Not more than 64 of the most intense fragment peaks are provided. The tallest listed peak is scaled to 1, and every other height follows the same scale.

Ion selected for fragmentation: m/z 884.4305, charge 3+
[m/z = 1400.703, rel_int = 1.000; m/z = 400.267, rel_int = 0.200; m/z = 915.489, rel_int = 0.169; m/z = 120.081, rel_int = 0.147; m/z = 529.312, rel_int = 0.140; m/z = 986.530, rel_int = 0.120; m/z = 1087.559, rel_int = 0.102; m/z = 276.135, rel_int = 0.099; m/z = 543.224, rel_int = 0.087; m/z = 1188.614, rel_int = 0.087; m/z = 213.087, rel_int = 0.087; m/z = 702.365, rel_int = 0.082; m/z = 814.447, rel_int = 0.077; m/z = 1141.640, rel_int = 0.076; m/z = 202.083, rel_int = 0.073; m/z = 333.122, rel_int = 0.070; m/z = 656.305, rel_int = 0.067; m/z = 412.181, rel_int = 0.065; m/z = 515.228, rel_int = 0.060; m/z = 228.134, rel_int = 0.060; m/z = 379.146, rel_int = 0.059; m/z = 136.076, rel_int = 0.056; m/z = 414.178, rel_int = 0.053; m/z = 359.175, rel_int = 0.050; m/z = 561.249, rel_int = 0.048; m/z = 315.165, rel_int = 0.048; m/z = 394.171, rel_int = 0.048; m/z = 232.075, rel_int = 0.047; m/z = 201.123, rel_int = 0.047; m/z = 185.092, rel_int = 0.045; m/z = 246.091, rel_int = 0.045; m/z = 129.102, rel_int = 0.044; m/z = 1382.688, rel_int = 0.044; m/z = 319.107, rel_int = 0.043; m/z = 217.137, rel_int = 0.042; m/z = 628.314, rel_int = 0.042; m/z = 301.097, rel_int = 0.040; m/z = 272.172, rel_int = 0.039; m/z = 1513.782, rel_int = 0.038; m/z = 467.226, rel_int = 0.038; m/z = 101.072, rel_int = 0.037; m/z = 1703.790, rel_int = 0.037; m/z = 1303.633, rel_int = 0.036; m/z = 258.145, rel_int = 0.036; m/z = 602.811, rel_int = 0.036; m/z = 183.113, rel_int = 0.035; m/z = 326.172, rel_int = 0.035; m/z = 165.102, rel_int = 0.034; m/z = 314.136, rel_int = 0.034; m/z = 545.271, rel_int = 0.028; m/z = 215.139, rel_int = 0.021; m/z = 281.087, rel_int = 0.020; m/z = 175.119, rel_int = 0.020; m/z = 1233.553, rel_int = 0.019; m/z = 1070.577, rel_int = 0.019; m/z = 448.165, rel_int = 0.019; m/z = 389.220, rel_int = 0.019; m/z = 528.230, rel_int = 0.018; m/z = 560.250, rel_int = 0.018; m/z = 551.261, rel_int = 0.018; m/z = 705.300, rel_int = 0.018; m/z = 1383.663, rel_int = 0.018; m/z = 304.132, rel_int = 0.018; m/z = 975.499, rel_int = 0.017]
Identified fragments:
400.267	y3 +PRK
529.312	y4 +E
814.447	y7 +LGD
915.489	y8 +T
986.530	y9 +A
1087.559	y10 +T
1188.614	y11 +T
1303.633	y12 +D
1400.703	y13 +P
1513.782	y14 +L
258.145	b3 +GLS
129.102	y1-H2O
1382.688	y13-H2O
1383.663	y13-NH3
1233.553	b11-H2O
183.113	int LS-H2O
185.092	int PD-CO
201.123	int LS
202.083	int SN
213.087	int PD
215.139	int TL
246.091	int NM
276.135	int FQ
314.136	int PDT
315.165	int LSN
326.172	int LPD
333.122	int SNM
359.175	int NML
389.220	int LFQ
101.072	imm(Q)
120.081	imm(F)
Candidate: GLSNMLFQC(cam)SLPDTTATLGDEPRK - fairly confident, 90%
Molecular formula: C112H183N31O39S2; Monoisotopic mass: 2650.2731 Da; Error: -1.3 ppm; Explained intensity: 69%; Bonds covered: 11 of 23; Source protein: Choline kinase alpha (CHKA, P35790); Residues: 119-142; Organism: Homo sapiens; Measured neutral mass: 2650.270 Da; Termini: one end was not made by the enzyme; Residues whose order the peaks leave open: G1-S3, N4-S10, L18-D20, P22-K24

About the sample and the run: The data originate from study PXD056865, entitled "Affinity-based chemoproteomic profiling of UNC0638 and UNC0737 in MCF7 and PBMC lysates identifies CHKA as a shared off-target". Sampled organism(s): Homo sapiens. Sample details: strain: MCF7; material: whole cell lysate; extract: affinity pull-down on immobilised UNC0965 (biotinylated UNC0638). Digested with trypsin. The spectra were recorded on Q Exactive. Note that fragments of known charge are reported as if singly charged.